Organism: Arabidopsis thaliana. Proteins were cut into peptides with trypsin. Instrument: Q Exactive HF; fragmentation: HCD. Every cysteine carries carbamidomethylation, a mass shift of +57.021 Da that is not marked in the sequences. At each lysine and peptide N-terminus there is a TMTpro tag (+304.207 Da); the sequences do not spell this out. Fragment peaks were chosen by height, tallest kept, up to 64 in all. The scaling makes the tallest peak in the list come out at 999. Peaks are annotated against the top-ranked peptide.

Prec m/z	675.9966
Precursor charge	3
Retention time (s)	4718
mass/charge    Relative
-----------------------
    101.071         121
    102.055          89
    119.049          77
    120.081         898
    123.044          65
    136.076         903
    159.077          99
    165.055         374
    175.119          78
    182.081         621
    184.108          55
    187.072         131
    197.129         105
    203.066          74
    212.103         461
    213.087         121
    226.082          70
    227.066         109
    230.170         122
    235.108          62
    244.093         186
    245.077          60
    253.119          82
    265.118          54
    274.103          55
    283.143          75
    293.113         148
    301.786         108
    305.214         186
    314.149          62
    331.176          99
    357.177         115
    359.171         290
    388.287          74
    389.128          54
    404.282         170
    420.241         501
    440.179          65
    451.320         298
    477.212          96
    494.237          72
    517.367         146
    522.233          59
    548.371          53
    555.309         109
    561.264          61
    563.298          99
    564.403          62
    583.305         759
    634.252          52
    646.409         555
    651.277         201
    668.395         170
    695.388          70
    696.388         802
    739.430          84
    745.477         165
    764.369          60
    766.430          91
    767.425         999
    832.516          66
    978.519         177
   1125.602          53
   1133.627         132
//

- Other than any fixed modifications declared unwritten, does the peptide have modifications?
  Nope.

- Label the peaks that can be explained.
  y1 182.081; y2 253.119; b1 420.241; b2 583.305; b3 696.388; b4 767.425; b6 978.519; y2-18 235.108; a2 555.309; a3 668.395; a4 739.430; internal DA-28 159.077; internal PN-28 184.108; internal DA 187.072; internal PN 212.103; internal QD 244.093; internal YE-28 265.118; internal APN 283.143; internal YE 293.113; internal IQD 357.177; internal PNF 359.171; internal FYE 440.179; internal PNFY 522.233; internal PNFYE 651.277; immonium Q 101.071; immonium E 102.055; immonium F 120.081; immonium Y 136.076; intact tag 305.214

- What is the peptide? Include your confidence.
  DYIAPNFYEIQDAY - confident

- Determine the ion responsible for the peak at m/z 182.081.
  That peak, m/z 182.081, is y1: the last residue (Y), charge 1+.